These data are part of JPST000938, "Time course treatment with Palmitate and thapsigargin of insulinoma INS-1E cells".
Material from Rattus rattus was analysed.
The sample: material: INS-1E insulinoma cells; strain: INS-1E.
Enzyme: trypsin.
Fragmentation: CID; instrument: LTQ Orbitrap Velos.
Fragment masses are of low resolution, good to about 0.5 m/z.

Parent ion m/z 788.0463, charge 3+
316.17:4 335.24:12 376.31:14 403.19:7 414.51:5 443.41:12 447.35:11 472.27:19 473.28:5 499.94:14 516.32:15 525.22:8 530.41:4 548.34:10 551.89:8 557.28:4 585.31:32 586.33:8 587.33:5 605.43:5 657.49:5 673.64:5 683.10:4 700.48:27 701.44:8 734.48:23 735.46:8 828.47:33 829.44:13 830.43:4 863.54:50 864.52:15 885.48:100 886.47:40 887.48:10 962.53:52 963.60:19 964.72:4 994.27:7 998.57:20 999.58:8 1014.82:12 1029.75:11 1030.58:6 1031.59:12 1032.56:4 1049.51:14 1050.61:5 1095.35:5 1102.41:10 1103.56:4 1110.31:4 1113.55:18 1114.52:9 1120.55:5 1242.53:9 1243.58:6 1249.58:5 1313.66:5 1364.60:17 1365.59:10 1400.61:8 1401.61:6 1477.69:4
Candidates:
1) [iTRAQ8plex]-AATGEEVSAEDLGGADLHC[Carbamidomethyl]R: very strong, 99%
PTMs: an iTRAQ 8-plex tag on the N-terminus and carbamidomethylation on C19
Formula: C89[13C]7H156N29[15N]O37S
Calculated monoisotopic mass: 2361.1174 Da
Bond coverage: 16 of 19
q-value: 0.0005
Neutral mass: 2361.117 Da
Order taken from the database: T3-G4, G14-A15, C19-R20
Matched peaks: y2 (335.24), b1 (376.31), y8++ (443.41), b2 (447.35), y3 (472.27), y3 13C (473.28), y9++ (499.94), b3-H2O (530.41), b3 or y10-H2O++ (548.34), y10++ (557.28), y4 (585.31), y4 13C (586.33), b4 (605.43), y12++ (657.49), b11++ (683.10), y5 (700.48), y5 13C (701.44), b5 (734.48), b5 13C (735.46), y7 (828.47), y7 13C (829.44), b6 (863.54), b6 13C (864.52), y8 (885.48), y8 13C (886.47), b7 (962.53), b7 13C (963.60), y19++ (994.27), y9 (998.57), y9 13C (999.58), b18++ (1014.82), b8-H2O (1031.59), b8-H2O 13C (1032.56), b8 (1049.51), b8 13C (1050.61), y10 (1113.55), y10 13C (1114.52), b9 (1120.55), y11 (1242.53), y11 13C (1243.58), b10 (1249.58), y12 (1313.66), b11 (1364.60), b11 13C (1365.59), y13 (1400.61), y13 13C (1401.61), b12 (1477.69)